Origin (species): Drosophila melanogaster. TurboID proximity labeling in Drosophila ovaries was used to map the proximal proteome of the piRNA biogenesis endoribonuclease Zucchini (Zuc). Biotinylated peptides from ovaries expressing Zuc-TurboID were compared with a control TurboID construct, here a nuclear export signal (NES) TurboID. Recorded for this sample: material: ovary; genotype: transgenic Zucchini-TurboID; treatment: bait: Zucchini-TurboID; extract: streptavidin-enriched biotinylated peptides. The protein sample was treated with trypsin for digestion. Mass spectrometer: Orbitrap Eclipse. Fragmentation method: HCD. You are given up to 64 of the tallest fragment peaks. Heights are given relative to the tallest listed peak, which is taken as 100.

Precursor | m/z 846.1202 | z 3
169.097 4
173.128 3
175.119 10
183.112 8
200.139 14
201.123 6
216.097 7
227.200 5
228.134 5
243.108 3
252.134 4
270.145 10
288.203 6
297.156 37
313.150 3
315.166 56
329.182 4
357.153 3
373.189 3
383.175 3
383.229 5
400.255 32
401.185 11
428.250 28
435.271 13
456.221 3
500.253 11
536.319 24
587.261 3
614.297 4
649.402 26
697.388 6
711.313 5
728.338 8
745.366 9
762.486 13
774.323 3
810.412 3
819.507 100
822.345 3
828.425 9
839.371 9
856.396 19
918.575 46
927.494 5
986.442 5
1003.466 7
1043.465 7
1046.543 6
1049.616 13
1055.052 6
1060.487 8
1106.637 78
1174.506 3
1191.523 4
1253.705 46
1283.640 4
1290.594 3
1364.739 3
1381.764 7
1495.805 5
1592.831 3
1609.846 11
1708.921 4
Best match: VTNIPATMVNNQFGMVGLLTFIR [99%]
PTMs: none; Theoretical neutral mass: 2535.3342 Da; Precursor mass error: +1.8 ppm; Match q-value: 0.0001; From protein: Regulator of gene activity (Rga, Q94547); Organism: Drosophila melanogaster; Measured neutral mass: 2535.339 Da; Residues whose order the peaks leave open: V1-T2, P5-T7
Explained peaks: 169.097: internal PA; 173.128: a2; 175.119: y1; 183.112: b2-H2O; 200.139: internal NI-CO; 201.123: b2; 216.097: internal TN; 228.134: internal NI; 243.108: internal NQ; 252.134: internal PAT-H2O; 270.145: internal PAT; 288.203: y2; 297.156: b3-H2O; 315.166: b3; 329.182: internal TNI; 357.153: internal NNQ; 383.229: internal IPAT; 400.255: a4; 401.185: internal PATM; 428.250: b4; 435.271: y3; 456.221: internal VNNQ; 500.253: internal PATMV; 536.319: y4; 614.297: internal PATMVN; 649.402: y5; 697.388: b7; 762.486: y6; 810.412: b8-H2O; 819.507: y7; 828.425: b8; 918.575: y8; 927.494: b9; 1046.543: y19-NH3^2+; 1049.616: y9; 1055.052: y19^2+; 1106.637: y10; 1253.705: y11; 1283.640: b12; 1364.739: y12-NH3; 1381.764: y12; 1495.805: y13; 1592.831: y14-NH3; 1609.846: y14; 1708.921: y15